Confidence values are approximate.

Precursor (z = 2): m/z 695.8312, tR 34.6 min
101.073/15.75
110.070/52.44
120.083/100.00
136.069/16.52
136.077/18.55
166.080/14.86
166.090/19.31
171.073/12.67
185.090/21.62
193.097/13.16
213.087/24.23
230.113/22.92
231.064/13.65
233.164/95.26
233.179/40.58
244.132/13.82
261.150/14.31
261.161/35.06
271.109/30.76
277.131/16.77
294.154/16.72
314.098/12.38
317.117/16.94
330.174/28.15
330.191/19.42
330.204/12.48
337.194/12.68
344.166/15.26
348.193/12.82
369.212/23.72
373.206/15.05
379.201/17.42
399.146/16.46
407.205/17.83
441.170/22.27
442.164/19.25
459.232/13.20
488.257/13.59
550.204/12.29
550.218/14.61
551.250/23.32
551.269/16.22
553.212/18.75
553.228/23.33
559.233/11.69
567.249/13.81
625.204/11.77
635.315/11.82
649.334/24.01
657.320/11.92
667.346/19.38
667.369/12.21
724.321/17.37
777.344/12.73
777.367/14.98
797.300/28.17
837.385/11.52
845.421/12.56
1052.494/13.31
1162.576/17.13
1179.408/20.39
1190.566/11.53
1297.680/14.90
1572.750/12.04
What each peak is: [(101.07, "imm(Q)"), (120.08, "imm(F)"), (136.08, "imm(Y)"), (166.09, "y1"), (233.16, "a2"), (244.13, "int(SVG)"), (261.16, "b2"), (294.15, "y2"), (330.17, "b3-H2O"), (348.19, "b3"), (649.33, "b6-H2O"), (667.35, "b6"), (724.32, "y6")]
Best match: FISVGYVDDTQF
Confidence in the match: 90%
Modifications: none
Elemental formula: C65H91N13O21
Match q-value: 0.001
Order not fixed by the main ion series: F1-I2, V4-Y6, V7-T10

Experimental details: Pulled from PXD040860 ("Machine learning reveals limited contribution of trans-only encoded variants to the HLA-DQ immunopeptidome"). The sample was sourced from Homo sapiens. Sample details: run type: fraction series; strain: IHW09004; material: HLA-homozygous B lymphoblastoid cells; medium: RPMI with 15% fetal bovine serum and sodium pyruvate; extract: HLA-DQ-bound peptides (SPVL3 antibody affinity eluate); fraction: RP-HPLC fraction 24. There was no protease digestion in this experiment. Mass spectrometer: TripleTOF 5600.